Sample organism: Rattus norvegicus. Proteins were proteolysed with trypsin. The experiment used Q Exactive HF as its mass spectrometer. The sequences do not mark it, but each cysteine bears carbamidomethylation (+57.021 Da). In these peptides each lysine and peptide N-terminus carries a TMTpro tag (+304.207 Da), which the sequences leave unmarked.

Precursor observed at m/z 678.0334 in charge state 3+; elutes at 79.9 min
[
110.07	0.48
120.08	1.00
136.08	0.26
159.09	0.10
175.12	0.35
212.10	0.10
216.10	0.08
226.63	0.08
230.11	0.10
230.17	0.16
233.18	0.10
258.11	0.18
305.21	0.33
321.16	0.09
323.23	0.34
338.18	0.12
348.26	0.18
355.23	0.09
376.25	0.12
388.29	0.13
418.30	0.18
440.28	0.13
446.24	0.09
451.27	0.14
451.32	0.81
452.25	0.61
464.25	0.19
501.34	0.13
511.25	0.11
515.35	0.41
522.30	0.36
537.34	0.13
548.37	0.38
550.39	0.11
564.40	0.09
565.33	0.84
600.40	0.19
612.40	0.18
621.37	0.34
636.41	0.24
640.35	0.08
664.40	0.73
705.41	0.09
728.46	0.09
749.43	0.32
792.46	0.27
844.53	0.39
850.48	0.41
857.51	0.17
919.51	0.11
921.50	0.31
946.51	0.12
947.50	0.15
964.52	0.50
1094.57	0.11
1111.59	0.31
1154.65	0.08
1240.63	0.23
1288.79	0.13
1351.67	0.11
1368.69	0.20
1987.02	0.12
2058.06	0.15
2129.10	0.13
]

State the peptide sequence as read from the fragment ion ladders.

The precursor at m/z 678.0334 with charge 3+ has a neutral mass of 2031.078 Da.

Beginning at water plus a proton (19.018), read the y ions from the C-terminus:
y1 175.12: +156.10 = R
y2 338.18: +163.06 = Y
y3 451.27: +113.09 = L/I
y4 522.30: +71.03 = A
y5 621.37: +99.07 = V
y6 749.43: +128.06 = Q
y7 850.48: +101.05 = T
y8 964.52: +114.04 = N
y9 1111.59: +147.07 = F
y10 1240.63: +129.04 = E
y11 1368.69: +128.06 = Q
Delta mass, final y ion to intact peptide (MH+): 663.40 = a stretch that the mass alone does not identify

For the b series, read from the N-terminus and start from a proton (1.007):
b1 452.25: +451.24 = M(+15.99) with the terminal +304.21
b2 565.33: +113.08 = L/I
b3 664.40: +99.07 = V
b4 792.46: +128.06 = Q
b5 921.50: +129.04 = E

The matching sequence is M[+15.9949]LVQEFNTQVALYR, which has a calculated mass of 2031.078 Da. The steps do not tell L from I, so the letters chosen there are not shown by the ladders.

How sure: 99%
Labelled peaks:
- immonium F, 120.08
- immonium Y, 136.08
- y1, 175.12
- int. TQ-H2O, 212.10
- int. NT, 216.10
- int. TQ, 230.11
- int. QE, 258.11
- intact tag, 305.21
- y2-NH3, 321.16
- y2, 338.18
- y3, 451.27
- b1, 452.25
- b2-CH4SO, 501.34
- y4, 522.30
- a2, 537.34
- b2, 565.33
- b3-CH4SO, 600.40
- y5, 621.37
- a3, 636.41
- b3, 664.40
- b4-CH4SO, 728.46
- y6, 749.43
- b4, 792.46
- y7, 850.48
- b5-CH4SO, 857.51
- b5, 921.50
- y8-H2O, 946.51
- y8-NH3, 947.50
- y8, 964.52
- y9-NH3, 1094.57
- y9, 1111.59
- y10, 1240.63
- y11-NH3, 1351.67
- y11, 1368.69